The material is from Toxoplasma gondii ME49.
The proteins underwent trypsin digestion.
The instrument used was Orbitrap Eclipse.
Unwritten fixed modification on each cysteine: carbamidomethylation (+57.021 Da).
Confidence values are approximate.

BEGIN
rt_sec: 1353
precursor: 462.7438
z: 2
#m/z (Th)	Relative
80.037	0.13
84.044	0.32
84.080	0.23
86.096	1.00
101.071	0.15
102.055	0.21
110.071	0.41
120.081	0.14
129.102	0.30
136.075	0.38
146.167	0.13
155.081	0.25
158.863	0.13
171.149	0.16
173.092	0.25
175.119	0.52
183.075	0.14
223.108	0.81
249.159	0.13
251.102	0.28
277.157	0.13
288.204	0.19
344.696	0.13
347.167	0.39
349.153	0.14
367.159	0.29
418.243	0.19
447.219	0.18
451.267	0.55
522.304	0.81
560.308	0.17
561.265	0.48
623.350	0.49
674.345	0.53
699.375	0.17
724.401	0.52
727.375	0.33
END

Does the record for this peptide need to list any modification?
No, nothing to report.

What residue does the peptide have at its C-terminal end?
Arginine, R.

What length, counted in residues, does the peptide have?
Residues: 8.

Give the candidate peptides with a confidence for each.
EATTAYLR (0.99)

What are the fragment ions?
84.044 [imm. E-H2O]; 86.096 [imm. L/I]; 102.055 [a1]; 136.075 [imm. Y]; 173.092 [a2]; 175.119 [y1]; 183.075 [b2-H2O]; 249.159 [internal YL-CO]; 277.157 [internal YL]; 288.204 [y2]; 451.267 [y3]; 522.304 [y4]; 623.350 [y5]; 724.401 [y6]

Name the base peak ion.
The peak at m/z 86.096 is the ion imm. L/I, which here means the immonium ion of leucine or isoleucine.

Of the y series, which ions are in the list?
y1, y2, y3, y4, y5 and y6.